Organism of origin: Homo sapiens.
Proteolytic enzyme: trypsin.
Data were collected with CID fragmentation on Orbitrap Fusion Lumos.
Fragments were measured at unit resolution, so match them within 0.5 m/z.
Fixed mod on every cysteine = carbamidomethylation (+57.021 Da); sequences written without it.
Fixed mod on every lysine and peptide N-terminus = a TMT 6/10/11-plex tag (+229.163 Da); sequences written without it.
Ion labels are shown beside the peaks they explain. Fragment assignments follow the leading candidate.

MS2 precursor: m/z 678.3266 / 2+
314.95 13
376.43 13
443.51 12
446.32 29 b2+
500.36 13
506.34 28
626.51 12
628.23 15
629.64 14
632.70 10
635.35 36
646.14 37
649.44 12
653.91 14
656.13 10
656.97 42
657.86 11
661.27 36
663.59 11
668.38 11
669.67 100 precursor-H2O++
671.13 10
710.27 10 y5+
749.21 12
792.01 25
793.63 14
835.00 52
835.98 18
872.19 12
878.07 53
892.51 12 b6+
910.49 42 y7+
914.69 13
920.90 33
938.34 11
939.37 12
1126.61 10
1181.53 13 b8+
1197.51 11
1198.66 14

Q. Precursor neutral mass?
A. Neutral mass = 2 × (m/z − 1.00728) = 1354.639 Da.

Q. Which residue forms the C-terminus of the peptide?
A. R (arginine).

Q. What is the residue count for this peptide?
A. Its length is 9 residues.

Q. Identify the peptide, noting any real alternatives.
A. TDAEFVCER - secure

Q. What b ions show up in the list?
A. b2, b6 and b8.

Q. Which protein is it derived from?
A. Breast cancer type 1 susceptibility protein (BRCA1, P38398), residues 1691 to 1699.

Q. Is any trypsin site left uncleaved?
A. The peptide contains none.

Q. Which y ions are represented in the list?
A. y5 and y7.